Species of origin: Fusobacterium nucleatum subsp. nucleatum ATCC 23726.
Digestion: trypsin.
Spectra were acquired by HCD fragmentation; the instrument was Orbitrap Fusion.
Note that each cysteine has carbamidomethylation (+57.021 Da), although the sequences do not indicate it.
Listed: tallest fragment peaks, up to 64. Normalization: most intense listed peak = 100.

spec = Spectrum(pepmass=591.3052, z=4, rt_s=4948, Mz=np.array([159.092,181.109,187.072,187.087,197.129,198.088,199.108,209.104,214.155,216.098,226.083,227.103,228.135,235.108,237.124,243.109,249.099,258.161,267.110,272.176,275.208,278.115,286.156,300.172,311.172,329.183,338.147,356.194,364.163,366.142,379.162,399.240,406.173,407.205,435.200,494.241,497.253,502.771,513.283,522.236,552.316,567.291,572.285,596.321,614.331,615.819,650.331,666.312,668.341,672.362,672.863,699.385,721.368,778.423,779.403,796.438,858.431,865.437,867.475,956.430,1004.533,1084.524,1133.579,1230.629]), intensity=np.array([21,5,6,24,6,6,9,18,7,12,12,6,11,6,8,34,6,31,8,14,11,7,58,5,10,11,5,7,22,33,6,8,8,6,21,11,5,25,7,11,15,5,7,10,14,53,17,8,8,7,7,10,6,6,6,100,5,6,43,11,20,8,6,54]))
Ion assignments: 275.208 is y2; 552.316 is y5; 699.385 is y6; 796.438 is y7; 867.475 is y8; 1004.533 is y9; 502.771 is y9++; 1133.579 is y10; 567.291 is y10++; 1230.629 is y11; 615.819 is y11++; 672.362 is y12++; 286.156 is b2; 399.240 is b3; 513.283 is b4; 614.331 is b5; 596.321 is b5-H2O; 258.161 is a2; 181.109 is int HA-CO; 198.088 is int NT-H2O; 199.108 is int PE-CO; 209.104 is int HA; 216.098 is int NT; 227.103 is int PE; 228.135 is int IN; 243.109 is int NQ; 249.099 is int EH-H2O; 267.110 is int EH; 272.176 is int WI-CO; 278.115 is int YN; 300.172 is int WI; 311.172 is int INT-H2O; 329.183 is int INT; 338.147 is int EHA; 356.194 is int NQI; 364.163 is int PEH; 379.162 is int NTY; 406.173 is int YNQ; 435.200 is int PEHA; 522.236 is int PFGGY; 650.331 is int PFGGYK; 159.092 is immonium W; 672.863 is y12++ isotope
Possible identities:
1) VWINTYNQIPEHAPFGGYKK (prob. 99%)
PTMs: none | Chemical formula: C112H160N28O29 | Precursor mass error: +0.5 ppm | Matched intensity: 80% | Bonds covered: 13 of 19 | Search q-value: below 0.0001 | From protein: Aldehyde dehydrogenase (NAD) family protein (aldA, D5RD92) | Protein positions: 439-458 | Species: Fusobacterium nucleatum